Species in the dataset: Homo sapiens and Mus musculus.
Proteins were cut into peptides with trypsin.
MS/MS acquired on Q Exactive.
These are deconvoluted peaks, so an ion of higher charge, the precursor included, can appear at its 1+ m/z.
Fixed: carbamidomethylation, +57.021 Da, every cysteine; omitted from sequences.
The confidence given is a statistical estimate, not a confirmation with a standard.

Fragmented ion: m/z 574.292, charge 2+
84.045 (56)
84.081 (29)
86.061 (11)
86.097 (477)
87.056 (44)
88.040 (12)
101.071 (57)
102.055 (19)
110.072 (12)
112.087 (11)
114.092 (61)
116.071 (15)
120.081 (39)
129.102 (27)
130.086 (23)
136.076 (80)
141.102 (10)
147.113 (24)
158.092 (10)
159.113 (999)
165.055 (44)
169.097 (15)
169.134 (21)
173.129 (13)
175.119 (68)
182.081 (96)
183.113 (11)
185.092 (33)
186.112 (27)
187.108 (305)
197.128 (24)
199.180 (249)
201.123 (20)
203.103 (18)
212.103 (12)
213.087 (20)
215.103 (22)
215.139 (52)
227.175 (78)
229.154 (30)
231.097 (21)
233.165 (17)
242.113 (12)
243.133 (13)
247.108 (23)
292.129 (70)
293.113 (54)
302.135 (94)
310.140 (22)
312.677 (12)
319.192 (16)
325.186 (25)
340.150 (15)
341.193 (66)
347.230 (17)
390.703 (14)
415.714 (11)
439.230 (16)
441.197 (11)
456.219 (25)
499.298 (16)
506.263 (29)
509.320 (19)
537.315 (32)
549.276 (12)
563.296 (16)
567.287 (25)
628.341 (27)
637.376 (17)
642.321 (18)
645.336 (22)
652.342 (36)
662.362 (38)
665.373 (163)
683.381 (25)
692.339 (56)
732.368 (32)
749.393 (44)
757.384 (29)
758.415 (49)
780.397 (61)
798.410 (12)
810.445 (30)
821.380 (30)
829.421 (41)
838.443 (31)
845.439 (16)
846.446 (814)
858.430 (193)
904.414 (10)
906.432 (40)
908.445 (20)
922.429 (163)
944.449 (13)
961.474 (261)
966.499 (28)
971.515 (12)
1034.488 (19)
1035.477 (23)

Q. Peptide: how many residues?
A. 10 residues.

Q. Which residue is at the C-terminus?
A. Y, that is, tyrosine.

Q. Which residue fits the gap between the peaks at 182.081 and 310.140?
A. Here the gap is 128.059, a match for glutamine (Q) with its residue mass of 128.059.

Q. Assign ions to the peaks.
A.
y1: 182.081
y2: 310.140
y4: 506.263
y5: 662.362
y6: 749.393
y7: 846.446
y8: 961.474
b2: 187.108
b3: 302.135
b6: 642.321
b8: 838.443
b9: 966.499
y2-H2O: 292.129
y2-NH3: 293.113
y5-NH3: 645.336
y6-NH3: 732.368
y7-NH3: 829.421
y8-NH3: 944.449
b2-H2O: 169.097
a2: 159.113
a8: 810.445
int(PV-CO): 169.134
int(PS): 185.092
int(PV): 197.128
int(DP): 213.087
int(VD): 215.103
int(PVQ): 325.186
int(PSR): 341.193
int(DPSR): 456.219
int(PSRPV): 537.315
int(PSRPVQ): 665.373
Q-NH3 immonium: 84.045
D immonium: 88.040
Q immonium: 101.071
R-NH3 immonium: 112.087
Y immonium: 136.076

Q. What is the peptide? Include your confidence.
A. SVDPSRPVQY (very strong, 99%)

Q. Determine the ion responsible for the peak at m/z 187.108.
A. m/z 187.108: b2, the first 2 residues (SV), charge 1+.

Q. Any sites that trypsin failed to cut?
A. Missed cleavages: none.